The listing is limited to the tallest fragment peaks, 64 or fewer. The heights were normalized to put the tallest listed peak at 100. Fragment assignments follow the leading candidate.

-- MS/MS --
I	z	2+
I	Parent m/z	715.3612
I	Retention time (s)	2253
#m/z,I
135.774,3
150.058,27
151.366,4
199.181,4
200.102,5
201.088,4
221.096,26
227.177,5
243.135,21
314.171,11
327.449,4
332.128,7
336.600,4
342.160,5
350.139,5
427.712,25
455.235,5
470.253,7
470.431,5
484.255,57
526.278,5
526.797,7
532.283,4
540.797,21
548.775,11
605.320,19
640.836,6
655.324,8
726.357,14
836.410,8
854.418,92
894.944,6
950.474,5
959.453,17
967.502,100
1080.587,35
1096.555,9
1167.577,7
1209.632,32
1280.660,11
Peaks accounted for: 150.058 (y1), 199.181 (int. IL-28), 200.102 (int. AQ), 201.088 (int. AE), 221.096 (y2), 227.177 (int. IL), 243.135 (int. LE), 314.171 (int. LEA), 332.128 (y3-18), 350.139 (y3), 427.712 (b8^2), 484.255 (b9^2), 526.278 (b5), 532.283 (b10-17^2), 540.797 (b10^2), 605.320 (b11^2), 640.836 (b12^2), 655.324 (b6), 726.357 (b7), 836.410 (b8-18), 854.418 (b8), 950.474 (b9-17), 967.502 (b9), 1080.587 (b10), 1209.632 (b11), 1280.660 (b12)
Sequence: IGHFAEAQILEAM, 99%
PTMs: none; Chemical formula: C64H100N16O19S; Calculated monoisotopic mass: 1428.7071 Da; Matched intensity: 86%; Backbone bonds with an ion: 8 of 12; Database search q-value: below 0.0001; Protein match: Pyridoxal 5'-phosphate synthase subunit PdxS (pdxS, A0A0D8FYU8); Stretches of unproven order: I1-A5

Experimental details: Source organism: Ferrimicrobium acidiphilum DSM 19497. The proteins were cleaved with trypsin. MS2 spectra: HCD, acquired on Orbitrap Fusion.